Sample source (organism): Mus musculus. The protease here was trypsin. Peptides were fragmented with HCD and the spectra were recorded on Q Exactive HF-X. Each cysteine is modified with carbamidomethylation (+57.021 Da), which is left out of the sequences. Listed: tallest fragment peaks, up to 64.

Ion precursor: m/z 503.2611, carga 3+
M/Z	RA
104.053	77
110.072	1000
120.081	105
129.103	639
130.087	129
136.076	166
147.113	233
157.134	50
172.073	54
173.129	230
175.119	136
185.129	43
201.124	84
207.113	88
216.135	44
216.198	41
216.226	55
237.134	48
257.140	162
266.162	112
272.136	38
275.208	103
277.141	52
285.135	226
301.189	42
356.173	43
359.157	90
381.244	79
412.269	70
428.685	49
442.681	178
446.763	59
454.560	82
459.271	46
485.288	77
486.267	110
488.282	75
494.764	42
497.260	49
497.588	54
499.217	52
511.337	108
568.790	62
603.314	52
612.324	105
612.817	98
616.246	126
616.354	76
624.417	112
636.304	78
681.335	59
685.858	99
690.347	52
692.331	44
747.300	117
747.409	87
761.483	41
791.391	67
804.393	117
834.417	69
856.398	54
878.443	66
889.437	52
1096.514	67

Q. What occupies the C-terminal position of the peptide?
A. K, that is, lysine.

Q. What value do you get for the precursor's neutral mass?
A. Using (m/z − 1.00728) × 3, the mass is 1506.761 Da.

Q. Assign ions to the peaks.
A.
147.113	y(1) +K
275.208	y(2) +K
412.269	y(3) +H
511.337	y(4) +V
624.417	y(5) +I
761.483	y(6) +H
381.244	y(6)^2
446.763	y(7)^2 +M
612.324	y(10)^2 +AME
685.858	y(11)^2 +F
285.135	b(2) +HF
356.173	b(3) +A
747.300	b(6) +MEM
442.681	b(7)^2 +H
499.217	b(8)^2 +I
1096.514	b(9) +V
681.335	b(11)^2 +HK
129.103	y(1)-H2O
130.087	y(1)-NH3
603.314	y(10)-H2O^2
257.140	a(2)
497.260	prec-H2O^3
497.588	prec-NH3^3
237.134	internal VH
266.162	internal HK
104.053	immonium M
110.072	immonium H
120.081	immonium F

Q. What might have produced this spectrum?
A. {"HFAMEMHIVHKK": 0.99}

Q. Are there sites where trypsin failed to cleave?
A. 1: after K11.

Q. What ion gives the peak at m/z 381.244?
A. Ion y(6)^2 is the peak at m/z 381.244: the last 6 residues (HIVHKK), charge 2+.

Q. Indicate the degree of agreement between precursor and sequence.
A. Calculated m/z 503.2602 implies an error of +1.8 ppm.